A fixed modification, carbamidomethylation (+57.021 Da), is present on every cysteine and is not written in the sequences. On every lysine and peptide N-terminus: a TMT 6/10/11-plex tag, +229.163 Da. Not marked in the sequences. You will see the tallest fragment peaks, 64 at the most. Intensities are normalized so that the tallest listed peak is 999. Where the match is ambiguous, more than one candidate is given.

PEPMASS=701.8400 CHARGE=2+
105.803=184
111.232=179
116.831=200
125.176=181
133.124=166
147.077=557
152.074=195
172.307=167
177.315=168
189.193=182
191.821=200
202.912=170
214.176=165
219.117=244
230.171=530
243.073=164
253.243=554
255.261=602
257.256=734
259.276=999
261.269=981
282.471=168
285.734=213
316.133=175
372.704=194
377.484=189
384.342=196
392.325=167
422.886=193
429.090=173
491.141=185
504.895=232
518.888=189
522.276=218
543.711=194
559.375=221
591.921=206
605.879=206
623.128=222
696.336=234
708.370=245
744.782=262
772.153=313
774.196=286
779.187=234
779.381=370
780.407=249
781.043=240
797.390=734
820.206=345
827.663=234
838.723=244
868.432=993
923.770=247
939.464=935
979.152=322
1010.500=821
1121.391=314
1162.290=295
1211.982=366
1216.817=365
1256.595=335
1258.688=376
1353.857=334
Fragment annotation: 868.432 = b(6), 939.464 = b(7), 1010.500 = b(8), 797.390 = b(5), 147.077 = y(1), 230.171 = cleaved tag, 779.381 = b(5)-H2O, 1256.595 = b(10), 696.336 = b(4), 522.276 = b(2)
Likeliest peptide: YESSTAAAM[Oxidation]VQ
Confidence in the match: very high
Calculated monoisotopic mass: 1401.6649 Da; Explained intensity: 28%; Bond coverage: 7 of 10; Protein match: Small ribosomal subunit protein uS15 (MGAL_10B003200, A0A8B6D7T2); Organism: Mytilus galloprovincialis; Measured neutral mass: 1401.665 Da; Stretches of unproven order: Y1-E2, M9-V10

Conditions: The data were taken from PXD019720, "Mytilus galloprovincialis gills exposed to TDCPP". Source organism: Mytilus galloprovincialis. Conditions of this sample: run type: fraction series; material: gills; mixed conditions: control, solvent control (acetone) and TDCPP 10 µg/L at 7 and 28 days; extract: high pH reversed-phase peptide fraction; fraction: fraction 2. Digested with trypsin. Instrument = LTQ Orbitrap Elite.